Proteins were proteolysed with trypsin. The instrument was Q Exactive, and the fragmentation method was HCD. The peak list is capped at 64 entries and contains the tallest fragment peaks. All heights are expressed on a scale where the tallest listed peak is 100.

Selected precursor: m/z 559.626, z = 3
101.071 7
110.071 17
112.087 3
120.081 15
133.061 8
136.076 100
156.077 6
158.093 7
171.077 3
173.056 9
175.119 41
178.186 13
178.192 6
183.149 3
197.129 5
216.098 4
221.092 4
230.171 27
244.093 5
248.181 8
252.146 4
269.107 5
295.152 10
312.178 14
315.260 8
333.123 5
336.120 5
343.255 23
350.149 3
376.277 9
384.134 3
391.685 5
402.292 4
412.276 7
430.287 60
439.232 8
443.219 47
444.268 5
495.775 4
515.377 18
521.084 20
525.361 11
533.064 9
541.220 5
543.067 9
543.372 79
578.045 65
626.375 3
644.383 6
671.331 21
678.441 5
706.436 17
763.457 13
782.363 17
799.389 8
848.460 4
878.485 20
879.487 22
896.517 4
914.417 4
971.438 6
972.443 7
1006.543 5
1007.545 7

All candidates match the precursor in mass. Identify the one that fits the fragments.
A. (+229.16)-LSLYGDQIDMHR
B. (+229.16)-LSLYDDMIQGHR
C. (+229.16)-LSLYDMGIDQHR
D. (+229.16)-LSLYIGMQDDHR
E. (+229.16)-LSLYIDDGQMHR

(+229.16)-LSLYGDQIDMHR, labeled A. Tally of matched b and y ions: 14 for A, 7 for B, 7 for C, 7 for D and 8 for E.

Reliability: 0.99
Peaks accounted for: y1 = 175.119, y2 = 312.178, y3 = 443.219, y5 = 671.331, y6 = 799.389, y7 = 914.417, y8 = 971.438, b1 = 343.255, b2 = 430.287, b3 = 543.372, b4 = 706.436, b5 = 763.457, b6 = 878.485, b7 = 1006.543, y1-NH3 = 158.093, y2-NH3 = 295.152, y4-NH3 = 541.220, y6-NH3 = 782.363, y6-NH3++ = 391.685, b2-H2O = 412.276, b3-H2O = 525.361, a1 = 315.260, a2 = 402.292, a3 = 515.377, a4 = 678.441, internal GD = 173.056, internal DQ-CO = 216.098, internal YG = 221.092, internal DQ = 244.093, internal MH = 269.107, internal YGD = 336.120, internal DMH = 384.134, Q immonium = 101.071, H immonium = 110.071, R-NH3 immonium = 112.087, Y immonium = 136.076, tag ion = 230.171, b6 isotope = 879.487, y8 isotope = 972.443